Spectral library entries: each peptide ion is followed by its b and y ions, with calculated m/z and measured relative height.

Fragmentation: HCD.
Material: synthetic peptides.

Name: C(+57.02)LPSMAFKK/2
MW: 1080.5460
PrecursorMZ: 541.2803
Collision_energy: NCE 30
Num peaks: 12
147.113 6 y1
274.122 22 b2
275.208 3 y2
371.175 1 b3
404.723 19 y7++
422.276 3 y3
461.265 2 y8++
493.313 3 y4
624.354 3 y5
711.386 5 y6
808.439 100 y7
921.523 1 y8

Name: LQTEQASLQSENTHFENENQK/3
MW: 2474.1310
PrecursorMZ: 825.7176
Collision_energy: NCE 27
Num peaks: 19
147.113 8 y1
242.150 88 b2
275.171 6 y2
343.198 12 b3
600.299 7 b5
632.300 8 y5
671.336 8 b6
738.821 12 y12++
758.368 7 b7
761.342 13 y6
802.850 18 y13++
859.392 18 y14++
902.908 46 y15++
908.411 14 y7
938.427 57 y16++
1002.456 22 y17++
1045.470 9 y8
1066.978 23 y18++
1117.501 100 y19++

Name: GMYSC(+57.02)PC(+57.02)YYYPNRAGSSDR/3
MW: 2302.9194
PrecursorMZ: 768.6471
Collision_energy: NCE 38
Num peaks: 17
175.119 48 y1
189.069 12 b2
261.119 1 y5++
352.133 9 b3
439.165 4 b4
480.236 16 y9++
521.231 5 y5
561.768 15 y10++
592.269 9 y6
643.300 17 y11++
724.831 17 y12++
804.847 23 y13++
853.373 100 y14++
933.388 18 y15++
959.465 3 y9
976.904 34 y16++
1058.436 12 y17++

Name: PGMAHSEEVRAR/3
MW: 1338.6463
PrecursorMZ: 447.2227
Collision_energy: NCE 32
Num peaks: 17
155.081 17 b2
175.119 10 y1
246.156 1 y2
251.166 19 y4++
286.122 6 b3
315.688 2 y5++
357.159 2 b4
380.209 1 y6++
423.725 15 y7++
492.254 31 y8++
501.326 3 y4
527.773 38 y9++
593.293 27 y10++
621.804 100 y11++
630.368 1 y5
759.411 1 y6
846.443 7 y7

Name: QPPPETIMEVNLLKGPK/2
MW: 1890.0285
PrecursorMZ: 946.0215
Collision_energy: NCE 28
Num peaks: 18
147.113 2 y1
226.119 3 b2
244.166 1 y2
301.187 14 y3
323.171 2 b3
429.282 6 y4
542.366 2 y5
769.493 8 y7
784.939 3 y14++
824.442 3 b15++
833.466 100 y15++
868.561 5 y8
881.992 7 y16++
997.604 9 y9
1128.645 24 y10
1241.729 8 y11
1342.776 8 y12
1665.924 7 y15

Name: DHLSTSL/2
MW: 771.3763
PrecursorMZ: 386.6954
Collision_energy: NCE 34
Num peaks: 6
110.071 7 imm H
132.102 59 y1
219.134 15 y2
253.093 100 b2
366.177 68 b3
453.209 15 b4

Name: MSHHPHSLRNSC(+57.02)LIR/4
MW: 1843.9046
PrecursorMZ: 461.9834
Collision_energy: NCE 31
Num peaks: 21
175.119 8 y1
219.080 2 b2
288.203 2 y2
356.139 5 b3
364.158 3 b6++
401.287 3 y3
419.228 8 y10+++
451.579 21 y11+++
493.198 7 b4
497.265 16 y12+++
542.951 9 y13+++
559.809 34 y9++
561.318 3 y4
571.962 30 y14+++
628.338 22 y10++
642.804 1 b11++
648.350 1 y5
676.864 100 y11++
722.820 1 b12++
745.394 35 y12++
762.393 2 y6

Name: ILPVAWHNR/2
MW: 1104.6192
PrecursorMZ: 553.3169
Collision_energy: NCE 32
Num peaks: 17
175.119 4 y1
227.175 11 b2
289.162 4 y2
306.654 1 y4++
324.228 1 b3
342.172 6 y5++
391.706 7 y6++
423.297 1 b4
426.221 10 y3
440.233 100 y7++
494.334 1 b5
496.775 7 y8++
612.300 16 y4
683.337 50 y5
782.406 13 y6
879.458 56 y7
992.542 1 y8

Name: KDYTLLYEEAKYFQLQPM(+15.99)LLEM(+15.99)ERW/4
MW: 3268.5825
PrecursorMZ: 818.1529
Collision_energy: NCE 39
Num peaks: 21
205.097 100 y1
244.129 51 b2
361.198 29 y2
407.193 32 b3
440.205 11 y6++
490.241 39 y3
508.240 21 b4
618.791 29 y9++
621.324 65 b5
637.276 36 y4
734.408 90 b6
759.380 21 b12++
766.319 57 y5
832.914 21 b13++
879.403 65 y6
896.943 14 b14++
897.472 53 b7
992.487 52 y7
1026.514 30 b8
1226.594 27 b10
1236.575 19 y9

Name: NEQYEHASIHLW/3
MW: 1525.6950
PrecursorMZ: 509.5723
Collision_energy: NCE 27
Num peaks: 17
205.097 43 y1
244.093 27 b2
318.181 38 y2
372.151 10 b3
432.230 26 y7++
455.240 13 y3
496.751 38 y8++
568.324 5 y4
578.283 100 y9++
605.268 20 b10++
642.312 59 y10++
655.356 21 y5
706.833 31 y11++
726.393 19 y6
863.452 14 y7
992.495 5 y8
1072.469 5 b9

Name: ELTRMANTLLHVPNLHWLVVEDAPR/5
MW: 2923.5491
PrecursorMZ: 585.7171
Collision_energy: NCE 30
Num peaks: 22
136.589 6 y2++
175.119 30 y1
243.134 9 b2
272.172 61 y2
343.209 75 y3
458.236 100 y4
587.278 91 y5
614.333 30 b16+++
640.843 15 b11++
676.360 35 b17+++
686.347 40 y6
690.377 16 b12++
714.054 38 b18+++
741.739 32 y19+++
747.077 12 b19+++
765.418 12 y20+++
773.412 22 y13++
785.415 25 y7
822.946 21 y14++
852.467 11 b15++
898.499 15 y8
920.996 8 b16++

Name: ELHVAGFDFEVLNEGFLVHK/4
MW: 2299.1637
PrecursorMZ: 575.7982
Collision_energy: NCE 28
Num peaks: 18
147.113 14 y1
284.172 12 y2
380.193 11 b3
435.211 17 b8++
472.253 33 y8++
477.926 16 y12+++
528.795 51 y9++
550.298 27 b5
578.330 100 y10++
607.320 23 b6
642.851 56 y11++
700.414 24 y6
716.385 32 y12++
754.388 21 b7
773.899 17 y13++
829.457 21 y7
869.415 61 b8
943.500 29 y8